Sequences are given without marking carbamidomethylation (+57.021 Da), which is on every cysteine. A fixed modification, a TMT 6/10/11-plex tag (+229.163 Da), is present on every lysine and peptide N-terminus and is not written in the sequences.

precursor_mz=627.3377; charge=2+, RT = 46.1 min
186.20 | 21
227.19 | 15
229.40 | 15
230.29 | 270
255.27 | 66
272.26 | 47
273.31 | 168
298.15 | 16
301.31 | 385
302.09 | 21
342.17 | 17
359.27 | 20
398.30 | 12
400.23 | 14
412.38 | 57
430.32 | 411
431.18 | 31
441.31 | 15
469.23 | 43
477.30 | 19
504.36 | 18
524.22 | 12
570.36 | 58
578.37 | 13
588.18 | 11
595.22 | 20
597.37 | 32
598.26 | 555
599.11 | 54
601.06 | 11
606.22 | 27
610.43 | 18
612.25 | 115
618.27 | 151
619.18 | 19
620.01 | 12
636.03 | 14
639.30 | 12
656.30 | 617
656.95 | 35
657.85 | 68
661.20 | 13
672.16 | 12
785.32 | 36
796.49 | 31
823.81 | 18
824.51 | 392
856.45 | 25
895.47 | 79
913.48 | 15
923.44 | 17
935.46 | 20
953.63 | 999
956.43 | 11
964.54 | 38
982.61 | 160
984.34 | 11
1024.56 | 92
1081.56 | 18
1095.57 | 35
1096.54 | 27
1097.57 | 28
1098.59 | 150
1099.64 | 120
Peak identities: 272.26 [y2] | 430.32 [y4] | 656.30 [y6] | 785.32 [y7] | 856.45 [y8] | 953.63 [y9] | 301.31 [b1] | 469.23 [b3] | 598.26 [b4] | 824.51 [b6] | 895.47 [b7] | 982.61 [b8] | 255.27 [y2-NH3] | 412.38 [y4-H2O] | 935.46 [y9-H2O] | 964.54 [b8-H2O] | 273.31 [a1] | 570.36 [a4] | 796.49 [a6] | 618.27 [p-H2O++] | 431.18 [y4 13C] | 599.11 [b4 13C]
Possible sequences:
- APAEPEASPR (prob. 99%)
Mods: only the fixed ones
Theoretical neutral mass: 1252.6615 Da
Share of listed intensity explained: 75%
Cleavages seen: 7 of 9
Source protein: Narbonolide/10-deoxymethynolide synthase PikA1 (PAPYR_8948, A0ABQ8U9J5)
Protein positions: 1655-1664
Organism: Paratrimastix pyriformis
Observed mass: 1252.661 Da

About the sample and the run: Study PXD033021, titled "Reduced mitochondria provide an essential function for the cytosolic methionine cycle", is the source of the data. The sample was sourced from Paratrimastix pyriformis. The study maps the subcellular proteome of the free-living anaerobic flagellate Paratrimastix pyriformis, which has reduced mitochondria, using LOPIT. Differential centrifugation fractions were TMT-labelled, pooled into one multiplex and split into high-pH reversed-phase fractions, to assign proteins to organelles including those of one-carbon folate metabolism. Sample conditions: material: cells; tmt channels: differential centrifugation subcellular fractions (LOPIT). enzyme=trypsin. The fragmentation method was CID, and the measurements were made on Orbitrap Fusion. Low-resolution MS/MS; allow 0.5 m/z on fragment masses.